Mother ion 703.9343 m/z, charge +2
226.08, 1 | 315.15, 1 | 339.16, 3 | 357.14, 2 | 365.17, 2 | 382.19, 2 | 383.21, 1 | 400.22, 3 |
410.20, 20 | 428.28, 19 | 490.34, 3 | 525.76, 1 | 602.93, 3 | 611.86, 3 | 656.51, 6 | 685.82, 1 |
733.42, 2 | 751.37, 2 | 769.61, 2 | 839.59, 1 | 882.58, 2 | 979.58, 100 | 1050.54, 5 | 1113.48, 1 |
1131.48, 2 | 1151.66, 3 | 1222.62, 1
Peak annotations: {"656.51": "y(6)+", "769.61": "y(7)+", "979.58": "y(9)+", "490.34": "y(9)++", "1050.54": "y(10)+", "1151.66": "y(11)+", "611.86": "y(12)++", "428.28": "b(5)+", "1131.48": "b(12)+", "602.93": "y(12)-H2O++", "339.16": "b(4)-H2O+", "410.20": "b(5)-H2O+", "733.42": "b(8)-H2O+", "400.22": "a(5)+"}
Top hit: ALATAPIIPIAVEK (99%)
Chemical formula: C66H115N15O18
Calculated mass: 1405.8545 Da
Matched intensity: 90%
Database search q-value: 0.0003
Protein match: Coatomer subunit alpha-1 (Os03g0711400, Q9AUR8)
Order taken from the database: A1-L2, P6-I7, P9-V12, E13-K14

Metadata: organism=Oryza sativa. The sample: material: undifferentiated cultured cells; extract: tryptic digest. Proteolysis was carried out with trypsin. Spectrometer: LTQ Orbitrap. Fragment masses are of low resolution, good to about 0.5 m/z.